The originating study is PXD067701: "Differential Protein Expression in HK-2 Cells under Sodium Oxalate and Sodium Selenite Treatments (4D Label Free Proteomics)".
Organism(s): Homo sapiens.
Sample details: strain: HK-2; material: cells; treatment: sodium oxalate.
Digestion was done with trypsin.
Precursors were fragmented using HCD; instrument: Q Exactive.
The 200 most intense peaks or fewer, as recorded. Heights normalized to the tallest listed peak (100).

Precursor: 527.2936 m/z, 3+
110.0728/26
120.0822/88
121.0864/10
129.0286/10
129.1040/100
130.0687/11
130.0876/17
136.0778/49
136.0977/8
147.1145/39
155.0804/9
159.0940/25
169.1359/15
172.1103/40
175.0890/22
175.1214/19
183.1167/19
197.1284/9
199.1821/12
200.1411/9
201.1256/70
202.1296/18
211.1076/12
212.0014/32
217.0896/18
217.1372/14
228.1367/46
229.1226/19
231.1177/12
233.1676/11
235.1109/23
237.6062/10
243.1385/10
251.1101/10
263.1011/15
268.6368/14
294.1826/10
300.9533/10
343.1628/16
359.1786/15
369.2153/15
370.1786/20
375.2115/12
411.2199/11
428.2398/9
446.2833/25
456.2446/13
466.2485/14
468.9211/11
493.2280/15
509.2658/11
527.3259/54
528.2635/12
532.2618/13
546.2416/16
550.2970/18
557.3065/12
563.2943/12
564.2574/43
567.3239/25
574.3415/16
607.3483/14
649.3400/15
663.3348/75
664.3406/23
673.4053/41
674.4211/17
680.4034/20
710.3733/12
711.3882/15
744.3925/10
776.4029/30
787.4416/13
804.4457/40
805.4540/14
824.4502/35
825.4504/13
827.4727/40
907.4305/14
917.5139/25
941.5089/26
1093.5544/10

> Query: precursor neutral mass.
M = (m/z − 1.00728) × 3 = 1578.859 Da.

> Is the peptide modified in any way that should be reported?
Nope.

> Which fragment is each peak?
147.11: y1 +K | 446.28: y3 +WL | 574.34: y4 +Q | 673.41: y5 +V | 804.45: y6 +M | 917.51: y7 +L | 564.26: b6 | 663.33: b7 +V | 776.40: b8 +L | 907.43: b9 +M | 129.10: y1-18 | 130.09: y1-17 | 557.31: y4-17 | 546.24: b6-18 | 359.18: MVQ internal | 110.07: imm H | 159.09: imm W | 664.34: b7 isotope | 805.45: y6 isotope

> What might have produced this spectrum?
GHPNSAVLMVQWLK
Estimated confidence: very strong

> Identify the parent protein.
WD repeat-containing protein 43 (WDR43, Q15061), residues 515 to 528.